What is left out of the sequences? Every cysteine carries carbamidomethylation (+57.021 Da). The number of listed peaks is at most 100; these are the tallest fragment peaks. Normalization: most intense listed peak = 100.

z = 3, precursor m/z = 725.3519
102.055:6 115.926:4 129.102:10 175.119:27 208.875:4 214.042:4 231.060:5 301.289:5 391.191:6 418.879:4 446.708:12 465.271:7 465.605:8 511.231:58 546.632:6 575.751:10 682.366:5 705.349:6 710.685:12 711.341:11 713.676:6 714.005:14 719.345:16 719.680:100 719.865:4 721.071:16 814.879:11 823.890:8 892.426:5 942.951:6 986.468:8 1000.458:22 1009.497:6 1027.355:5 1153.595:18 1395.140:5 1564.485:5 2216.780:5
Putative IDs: {"GGGTQKPIREEERESESER": "90%"}
Modified residues: none; Formula: C86H144N30O36; Calculated mass: 2173.0360 Da; Error: -1.0 ppm; Matched intensity: 63%; Precursor neutral mass: 2173.034 Da
Labelled peaks: 102.055 is imm E, 175.119 is y1, 391.191 is y3, 446.708 is y7++, 511.231 is y8++, 575.751 is y9++, 719.345 is parent-H2O+++, 719.680 is parent-NH3+++, 719.865 is b13++, 814.879 is y13-NH3++, 942.951 is y15-NH3++, 1000.458 is b18++, 1153.595 is b11

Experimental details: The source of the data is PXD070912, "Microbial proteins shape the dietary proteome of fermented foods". Sample details: material: tempeh; extract: SDS lysate, S-Trap tryptic peptides. Protease for the digest: trypsin. Spectra were recorded on Orbitrap Exploris 480 using HCD fragmentation.